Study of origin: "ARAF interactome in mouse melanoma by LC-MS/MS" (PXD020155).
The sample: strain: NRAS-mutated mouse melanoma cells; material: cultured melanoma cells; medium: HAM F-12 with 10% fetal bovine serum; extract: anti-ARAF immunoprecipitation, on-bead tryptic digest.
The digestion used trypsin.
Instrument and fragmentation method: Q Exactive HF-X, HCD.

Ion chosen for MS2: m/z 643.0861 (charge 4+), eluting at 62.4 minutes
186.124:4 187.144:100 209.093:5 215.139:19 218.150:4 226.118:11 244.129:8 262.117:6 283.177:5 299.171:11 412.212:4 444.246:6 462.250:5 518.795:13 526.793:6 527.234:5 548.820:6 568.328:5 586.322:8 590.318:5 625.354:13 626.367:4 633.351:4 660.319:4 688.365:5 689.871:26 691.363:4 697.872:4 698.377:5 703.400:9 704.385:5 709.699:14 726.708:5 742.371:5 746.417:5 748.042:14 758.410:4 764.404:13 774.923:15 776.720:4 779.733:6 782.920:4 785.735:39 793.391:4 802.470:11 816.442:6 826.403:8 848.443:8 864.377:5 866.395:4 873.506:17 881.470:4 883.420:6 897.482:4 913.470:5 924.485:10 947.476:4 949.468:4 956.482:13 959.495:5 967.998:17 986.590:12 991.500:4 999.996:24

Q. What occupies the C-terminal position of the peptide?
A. Arginine (R).

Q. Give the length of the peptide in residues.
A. 23 amino acid residues.

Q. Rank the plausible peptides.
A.
1. TIIDKSSEM[+15.9949]GIENVILGMPHRGR [0.99]

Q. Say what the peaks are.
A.
y8++	462.250
y9++	518.795
y10++	568.328
y11++	625.354
y12++	689.871
y13++	746.417
y14++	774.923
y15++	848.443
y17++	956.482
y18++	999.996
y19+++	709.699
y20+++	748.042
y21+++	785.735
b2	215.139
y7-NH3	793.391
y15-CH4SO++	816.442
y17-CH4SO++	924.485
y17-H2O++	947.476
y18-CH4SO++	967.998
a2	187.144
int DK	244.129
int IDKS	444.246

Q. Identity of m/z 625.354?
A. What appears at m/z 625.354 is y11++, namely the last 11 residues (NVILGMPHRGR), charge 2+.

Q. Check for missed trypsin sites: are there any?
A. n = 2; after K5 and R21.

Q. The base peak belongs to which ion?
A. The signal at m/z 187.144 is annotated a2: the first 2 residues (TI), charge 1+, minus CO.